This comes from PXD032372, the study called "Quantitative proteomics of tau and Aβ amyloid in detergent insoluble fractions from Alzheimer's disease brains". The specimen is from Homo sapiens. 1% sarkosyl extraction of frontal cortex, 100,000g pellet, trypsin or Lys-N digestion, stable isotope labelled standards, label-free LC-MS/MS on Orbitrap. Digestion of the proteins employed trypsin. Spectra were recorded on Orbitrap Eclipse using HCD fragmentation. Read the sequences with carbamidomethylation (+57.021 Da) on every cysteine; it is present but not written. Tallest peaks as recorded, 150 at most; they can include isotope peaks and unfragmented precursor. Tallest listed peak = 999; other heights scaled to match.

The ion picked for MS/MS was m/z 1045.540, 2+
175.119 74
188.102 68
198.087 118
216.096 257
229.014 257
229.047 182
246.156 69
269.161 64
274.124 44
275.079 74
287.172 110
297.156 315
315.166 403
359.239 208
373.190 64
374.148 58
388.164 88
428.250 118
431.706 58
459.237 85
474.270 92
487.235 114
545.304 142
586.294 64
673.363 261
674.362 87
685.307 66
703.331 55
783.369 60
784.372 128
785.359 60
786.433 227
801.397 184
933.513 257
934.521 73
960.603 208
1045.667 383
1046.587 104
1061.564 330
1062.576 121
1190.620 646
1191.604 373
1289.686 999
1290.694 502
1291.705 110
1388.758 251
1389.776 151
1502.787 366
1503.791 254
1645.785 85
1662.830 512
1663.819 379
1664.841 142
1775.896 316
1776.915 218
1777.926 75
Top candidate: NTVLCNVVEQFLQADLAR
Match confidence: almost certain
Mods: only the fixed ones | Formula: C90H148N26O29S | Calculated monoisotopic mass: 2089.0626 Da | Backbone bonds with an ion: 16 of 17 | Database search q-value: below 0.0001 | Species: Homo sapiens
Fragment matches:
  175.12 y1
  246.16 y2
  359.24 y3
  474.27 y4
  545.30 y5
  673.36 y6
  786.43 y7
  933.51 y8
  1061.56 y9
  1190.62 y10
  1289.69 y11
  1388.76 y12
  1502.79 y13
  1662.83 y14
  1775.90 y15
  216.10 b2
  315.17 b3
  428.25 b4
  801.40 b7
  1645.79 y14-NH3
  198.09 b2-H2O
  297.16 b3-H2O
  685.31 b6-NH3
  783.37 b7-H2O
  784.37 b7-NH3
  188.10 a2
  287.17 a3
  274.12 int LC
  275.08 int CN
  373.19 int VLC
  374.15 int CNV
  388.16 int LCN
  487.24 int VLCN
  674.36 y6 13C
  934.52 y8 13C
  1062.58 y9 13C
  1290.69 y11 13C
  1291.71 y11 13C2
  1503.79 y13 13C